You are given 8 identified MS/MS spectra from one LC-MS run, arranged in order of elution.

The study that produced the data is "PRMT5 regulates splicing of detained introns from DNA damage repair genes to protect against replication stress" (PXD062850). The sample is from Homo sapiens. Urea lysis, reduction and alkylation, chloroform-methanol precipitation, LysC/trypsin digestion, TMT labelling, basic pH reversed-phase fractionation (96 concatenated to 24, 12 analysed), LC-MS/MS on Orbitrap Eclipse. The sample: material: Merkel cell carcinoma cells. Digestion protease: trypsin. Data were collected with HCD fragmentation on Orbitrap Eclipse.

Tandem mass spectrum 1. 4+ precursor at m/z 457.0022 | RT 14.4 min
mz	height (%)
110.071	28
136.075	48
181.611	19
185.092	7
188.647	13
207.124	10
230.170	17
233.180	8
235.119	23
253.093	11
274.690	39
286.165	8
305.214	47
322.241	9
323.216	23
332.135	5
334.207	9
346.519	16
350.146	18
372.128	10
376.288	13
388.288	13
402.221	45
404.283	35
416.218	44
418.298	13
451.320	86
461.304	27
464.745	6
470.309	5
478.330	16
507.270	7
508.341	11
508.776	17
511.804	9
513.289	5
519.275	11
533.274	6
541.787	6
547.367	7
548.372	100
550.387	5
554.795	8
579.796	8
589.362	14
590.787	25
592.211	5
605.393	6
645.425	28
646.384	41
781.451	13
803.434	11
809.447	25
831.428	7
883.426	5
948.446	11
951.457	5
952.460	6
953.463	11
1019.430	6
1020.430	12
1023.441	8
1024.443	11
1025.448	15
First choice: [+304.2071]-VGQGYPHDPPK[+304.2071] with a sodium ion in place of a proton (+21.982 Da); the site is not settled
Conf.: 0.90
Competing matches: none in contention
Explained peaks:
451.320,y1
548.372,y2
274.690,y2(2+)
645.425,y3
323.216,y3(2+)
508.776,y6(2+)
404.283,b1
461.304,b2
589.362,b3
646.384,b4
809.447,b5
590.787,b8(2+)
376.288,a1
781.451,a5
207.124,PH-CO internal
235.119,PH internal
372.128,PHD[+21.9819] internal
110.071,Imm-H
136.075,Imm-Y
305.214,intact tag

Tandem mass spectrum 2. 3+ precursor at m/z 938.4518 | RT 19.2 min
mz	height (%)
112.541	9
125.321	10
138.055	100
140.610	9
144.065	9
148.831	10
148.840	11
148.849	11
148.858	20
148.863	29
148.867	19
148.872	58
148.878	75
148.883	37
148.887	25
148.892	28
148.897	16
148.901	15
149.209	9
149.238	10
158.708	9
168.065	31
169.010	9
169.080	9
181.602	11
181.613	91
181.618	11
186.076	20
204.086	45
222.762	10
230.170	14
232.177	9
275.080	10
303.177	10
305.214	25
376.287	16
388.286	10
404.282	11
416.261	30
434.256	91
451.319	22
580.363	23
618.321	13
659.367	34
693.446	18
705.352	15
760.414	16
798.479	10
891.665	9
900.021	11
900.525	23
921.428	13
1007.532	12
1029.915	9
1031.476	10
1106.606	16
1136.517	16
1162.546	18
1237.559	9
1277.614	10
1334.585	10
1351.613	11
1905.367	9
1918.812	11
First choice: [+304.2071]-EPQTC[+57.0215]NQVSLNTSQSESSDLAGR as its M+1 isotope
Conf.: 0.99
Competing matches: none in contention
Explained peaks:
303.177,y3
416.261,y4
618.321,y6
705.352,y7
921.428,y9
1136.517,y11
1237.559,y12
1351.613,y13
434.256,b1
659.367,b3
760.414,b4
1162.546,b7
1031.476,y10-H2O
1334.585,y13-NH3
305.214,intact tag

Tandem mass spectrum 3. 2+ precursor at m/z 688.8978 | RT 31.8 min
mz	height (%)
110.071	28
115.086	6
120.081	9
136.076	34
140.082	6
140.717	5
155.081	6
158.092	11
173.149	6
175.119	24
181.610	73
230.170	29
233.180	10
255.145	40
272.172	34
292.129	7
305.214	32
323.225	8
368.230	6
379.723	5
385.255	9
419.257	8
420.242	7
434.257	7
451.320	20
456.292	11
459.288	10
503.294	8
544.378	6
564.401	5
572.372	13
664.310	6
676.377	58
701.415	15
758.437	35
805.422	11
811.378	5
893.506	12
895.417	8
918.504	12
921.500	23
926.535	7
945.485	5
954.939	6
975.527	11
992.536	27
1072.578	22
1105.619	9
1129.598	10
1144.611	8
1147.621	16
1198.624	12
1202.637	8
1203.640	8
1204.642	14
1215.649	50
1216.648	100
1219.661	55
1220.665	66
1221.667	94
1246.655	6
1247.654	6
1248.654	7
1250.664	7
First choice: [+304.2071]-PGLEGYALPR
Conf.: 0.99
Competing matches: none in contention
Explained peaks:
175.119,y1
272.172,y2
385.255,y3
456.292,y4
676.377,y6
805.422,y7
918.504,y8
975.527,y9
459.288,b2
572.372,b3
701.415,b4
758.437,b5
921.500,b6
992.536,b7
1105.619,b8
158.092,y1-NH3
255.145,y2-NH3
368.230,y3-NH3
544.378,a3
893.506,a6
292.129,GYA internal
136.076,Imm-Y
305.214,intact tag

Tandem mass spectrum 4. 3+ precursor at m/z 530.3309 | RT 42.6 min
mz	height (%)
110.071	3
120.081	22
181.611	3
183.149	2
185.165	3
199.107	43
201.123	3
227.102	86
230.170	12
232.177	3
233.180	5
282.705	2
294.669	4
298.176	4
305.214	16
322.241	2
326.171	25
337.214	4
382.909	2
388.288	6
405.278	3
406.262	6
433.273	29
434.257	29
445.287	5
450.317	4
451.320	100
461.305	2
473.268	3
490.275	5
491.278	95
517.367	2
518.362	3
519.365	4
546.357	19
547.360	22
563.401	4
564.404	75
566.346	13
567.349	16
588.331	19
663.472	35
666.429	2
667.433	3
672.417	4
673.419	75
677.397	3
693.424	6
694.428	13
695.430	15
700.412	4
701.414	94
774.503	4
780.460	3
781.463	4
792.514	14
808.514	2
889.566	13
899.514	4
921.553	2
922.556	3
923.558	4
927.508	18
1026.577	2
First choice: [+304.2071]-QLFSFPIK[+304.2071] as its M+1 isotope
Conf.: 0.99
Competing matches: none in contention
Explained peaks:
451.320,y1
564.404,y2
282.705,y2(2+)
433.273,b1
546.357,b2
693.424,b3
780.460,b4
405.278,a1
518.362,a2
120.081,Imm-F
305.214,intact tag
519.365,a2 13C
547.360,b2 13C
694.428,b3 13C
781.463,b4 13C

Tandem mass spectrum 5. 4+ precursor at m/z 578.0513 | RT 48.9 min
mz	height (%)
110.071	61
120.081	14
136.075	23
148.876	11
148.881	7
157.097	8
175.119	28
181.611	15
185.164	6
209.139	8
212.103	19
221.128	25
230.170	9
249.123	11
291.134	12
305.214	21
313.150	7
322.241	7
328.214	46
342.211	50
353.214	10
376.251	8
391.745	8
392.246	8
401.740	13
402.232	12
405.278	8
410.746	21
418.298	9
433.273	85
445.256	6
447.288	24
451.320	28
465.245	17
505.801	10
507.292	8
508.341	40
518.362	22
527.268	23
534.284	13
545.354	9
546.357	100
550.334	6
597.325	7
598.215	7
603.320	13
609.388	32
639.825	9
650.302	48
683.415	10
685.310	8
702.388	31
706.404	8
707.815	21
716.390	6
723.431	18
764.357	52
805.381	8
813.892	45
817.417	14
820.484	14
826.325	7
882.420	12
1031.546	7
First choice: [+304.2071]-QIHVIDMDTIDVSNLNR plus a sodium ion in place of a proton (+21.982 Da), site not determined
Conf.: 0.90
Competing matches: none in contention
Explained peaks:
175.119,y1
603.320,y5
702.388,y6
817.417,y7
1031.546,y9
650.302,y11(2+)
707.815,y12(2+)
764.357,y13(2+)
813.892,y14(2+)
882.420,y15(2+)
433.273,b1
546.357,b2
683.415,b3
342.211,b3(2+)
391.745,b4(2+)
505.801,b6(2+)
639.825,b8(2+)
805.381,y14-NH3(2+)
405.278,a1
518.362,a2
465.245,HVID internal
110.071,Imm-H
305.214,intact tag

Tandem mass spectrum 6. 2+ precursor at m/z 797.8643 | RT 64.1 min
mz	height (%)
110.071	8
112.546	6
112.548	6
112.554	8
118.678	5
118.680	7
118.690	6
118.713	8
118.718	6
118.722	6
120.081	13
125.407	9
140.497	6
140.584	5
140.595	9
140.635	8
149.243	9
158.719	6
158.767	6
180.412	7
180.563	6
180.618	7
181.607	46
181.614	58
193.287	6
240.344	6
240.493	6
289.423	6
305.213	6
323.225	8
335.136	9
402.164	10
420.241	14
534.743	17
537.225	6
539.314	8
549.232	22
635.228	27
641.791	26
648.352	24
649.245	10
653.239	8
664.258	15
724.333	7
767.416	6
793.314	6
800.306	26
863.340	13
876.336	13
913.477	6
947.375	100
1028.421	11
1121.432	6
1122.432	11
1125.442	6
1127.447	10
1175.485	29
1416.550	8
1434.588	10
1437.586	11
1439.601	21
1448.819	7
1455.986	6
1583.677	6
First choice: [+304.2071]-DLDAPDDVDFF, carrying a sodium ion in place of a proton (+21.982 Da) at an undetermined site
Conf.: 0.90
Competing matches: none in contention
Explained peaks:
549.232,y4
664.258,y5
876.336,y7
947.375,y8
1175.485,y10
420.241,b1
648.352,b3
120.081,Imm-F
305.213,intact tag

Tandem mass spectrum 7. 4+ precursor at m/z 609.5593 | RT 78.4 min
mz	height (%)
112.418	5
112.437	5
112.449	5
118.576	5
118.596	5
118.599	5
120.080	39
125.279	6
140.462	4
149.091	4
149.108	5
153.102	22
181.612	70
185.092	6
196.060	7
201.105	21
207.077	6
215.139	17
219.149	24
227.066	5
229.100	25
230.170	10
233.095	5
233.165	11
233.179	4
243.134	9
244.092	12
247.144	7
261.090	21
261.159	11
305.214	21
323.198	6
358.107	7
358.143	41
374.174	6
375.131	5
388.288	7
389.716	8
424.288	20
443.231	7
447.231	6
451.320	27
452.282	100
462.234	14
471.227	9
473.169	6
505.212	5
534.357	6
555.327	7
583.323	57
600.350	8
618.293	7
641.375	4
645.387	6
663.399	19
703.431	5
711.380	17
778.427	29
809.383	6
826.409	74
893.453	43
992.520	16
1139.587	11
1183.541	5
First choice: [+304.2071]-FMQDPMEIFVDDET[-18.0106]K[+304.2071]
Conf.: 0.85
Competing matches: another sequence or form [0.15]
Explained peaks:
451.320,y1
534.357,y2
663.399,y3
778.427,y4
389.716,y4(2+)
893.453,y5
447.231,y5(2+)
992.520,y6
1139.587,y7
452.282,b1
583.323,b2
711.380,b3
826.409,b4
1183.541,b7
645.387,y3-H2O
323.198,y3-H2O(2+)
809.383,b4-NH3
424.288,a1
555.327,a2
201.105,PM-CO internal
215.139,EI-CO internal
219.149,FV-CO internal
229.100,PM internal
233.095,ME-CO internal
233.165,IF-CO internal
243.134,EI internal
244.092,QD internal
247.144,FV internal
261.090,ME internal
261.159,IF internal
358.143,PME internal
374.174,MEI internal
375.131,MQD internal
471.227,PMEI internal
473.169,DPME internal
618.293,PMEIF internal
120.080,Imm-F
305.214,intact tag

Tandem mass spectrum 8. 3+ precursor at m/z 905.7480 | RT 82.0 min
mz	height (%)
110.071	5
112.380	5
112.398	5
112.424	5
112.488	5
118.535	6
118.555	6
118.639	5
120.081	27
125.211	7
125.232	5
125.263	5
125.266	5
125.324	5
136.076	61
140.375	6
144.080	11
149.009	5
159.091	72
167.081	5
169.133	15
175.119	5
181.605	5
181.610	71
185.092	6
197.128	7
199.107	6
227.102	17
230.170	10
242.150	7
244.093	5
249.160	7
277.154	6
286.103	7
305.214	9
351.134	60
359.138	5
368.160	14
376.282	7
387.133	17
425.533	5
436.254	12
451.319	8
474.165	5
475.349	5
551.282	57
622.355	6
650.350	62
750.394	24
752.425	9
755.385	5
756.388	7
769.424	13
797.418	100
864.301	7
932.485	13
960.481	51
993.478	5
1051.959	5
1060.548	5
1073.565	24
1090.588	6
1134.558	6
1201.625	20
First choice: [+304.2071]-MDVFYLQPEC[+57.0215]SSSTDSPVWY
Conf.: 0.90
Competing matches: none in contention
Explained peaks:
368.160,y2
436.254,b1
551.282,b2
650.350,b3
797.418,b4
960.481,b5
1073.565,b6
1201.625,b7
622.355,a3
769.424,a4
932.485,a5
167.081,SP-H2O internal
169.133,PV-CO internal
185.092,SP internal
197.128,PV internal
199.107,PE-CO internal
227.102,PE internal
242.150,LQ internal
249.160,YL-CO internal
277.154,YL internal
387.133,PEC[+57.0215] internal
474.165,PEC[+57.0215]S internal
120.081,Imm-F
136.076,Imm-Y
159.091,Imm-W
305.214,intact tag